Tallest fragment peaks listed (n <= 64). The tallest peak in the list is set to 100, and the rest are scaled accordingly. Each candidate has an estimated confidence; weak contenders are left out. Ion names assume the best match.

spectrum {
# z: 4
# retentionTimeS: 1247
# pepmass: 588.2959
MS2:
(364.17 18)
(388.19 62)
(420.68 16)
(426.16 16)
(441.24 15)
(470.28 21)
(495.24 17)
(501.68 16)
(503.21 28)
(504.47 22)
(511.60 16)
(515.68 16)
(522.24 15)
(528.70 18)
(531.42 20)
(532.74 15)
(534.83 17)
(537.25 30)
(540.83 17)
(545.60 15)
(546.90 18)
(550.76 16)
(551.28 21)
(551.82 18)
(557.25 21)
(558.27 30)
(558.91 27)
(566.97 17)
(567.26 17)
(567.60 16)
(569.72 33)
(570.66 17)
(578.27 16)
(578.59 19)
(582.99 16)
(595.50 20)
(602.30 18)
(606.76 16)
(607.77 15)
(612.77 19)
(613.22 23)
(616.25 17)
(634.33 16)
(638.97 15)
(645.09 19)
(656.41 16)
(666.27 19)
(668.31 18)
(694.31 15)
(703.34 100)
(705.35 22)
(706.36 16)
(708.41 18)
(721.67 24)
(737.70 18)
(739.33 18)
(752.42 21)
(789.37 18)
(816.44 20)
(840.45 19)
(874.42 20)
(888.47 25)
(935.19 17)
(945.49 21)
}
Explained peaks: y(4) (388.19), y(5) +D (503.21), y(6) +V (602.30), y(7) +T (703.34), y(8) +K[+114.0429] (945.49), y(9)^2+ +Q (537.25)
Plausible peptides:
1) GLM[+15.9949]TTIHAYTATQK[+114.0429]TVDGPSK | high, 90%
Formula: C100H164N28O35S
Explained intensity: 19%
Bond coverage: 6 of 20
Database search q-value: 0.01
Source protein: Glyceraldehyde-3-phosphate dehydrogenase (gapC, Q43311)
Location: 188-208
Observed mass: 2349.154 Da

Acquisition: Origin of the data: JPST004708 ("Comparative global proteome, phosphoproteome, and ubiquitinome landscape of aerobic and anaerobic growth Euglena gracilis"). The sample was sourced from Euglena gracilis. Enzyme: trypsin. Fragment masses are of low resolution, good to about 0.5 m/z.